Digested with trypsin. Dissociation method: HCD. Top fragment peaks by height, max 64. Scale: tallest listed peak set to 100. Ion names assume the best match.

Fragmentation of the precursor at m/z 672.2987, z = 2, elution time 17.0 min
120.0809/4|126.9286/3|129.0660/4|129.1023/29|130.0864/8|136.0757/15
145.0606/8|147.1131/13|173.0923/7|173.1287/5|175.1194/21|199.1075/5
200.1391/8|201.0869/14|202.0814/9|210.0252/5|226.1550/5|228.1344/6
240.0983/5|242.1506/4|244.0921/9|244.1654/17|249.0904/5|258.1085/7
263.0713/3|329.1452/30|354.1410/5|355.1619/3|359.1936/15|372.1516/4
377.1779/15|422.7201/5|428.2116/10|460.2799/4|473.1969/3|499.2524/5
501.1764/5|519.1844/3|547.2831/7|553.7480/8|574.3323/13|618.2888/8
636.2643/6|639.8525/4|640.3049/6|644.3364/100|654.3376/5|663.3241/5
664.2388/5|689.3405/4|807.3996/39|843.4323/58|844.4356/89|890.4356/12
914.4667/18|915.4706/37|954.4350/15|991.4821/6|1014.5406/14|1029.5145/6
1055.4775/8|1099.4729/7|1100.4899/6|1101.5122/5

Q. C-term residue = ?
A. Arginine (R).

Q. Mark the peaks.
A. y1 (175.1194) | y3 (377.1779) | y5 (547.2831) | y6 (644.3364) | y7 (807.3996) | y8 (954.4350) | y9 (1055.4775) | b2 (145.0606) | b3 (202.0814) | y8-CH4SO (890.4356) | y9-CH4SO (991.4821) | b5-H2O (372.1516) | b6-CH4SO (473.1969) | b6-H2O (519.1844) | b7-CH4SO (636.2643) | imm(Y) (136.0757)

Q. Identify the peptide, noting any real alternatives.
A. SGGSTM[Oxidation]YPGISDR, probability 99%

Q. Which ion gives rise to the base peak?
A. mz=644.3364; ion=y6; description=the last 6 residues (PGISDR), charge 1+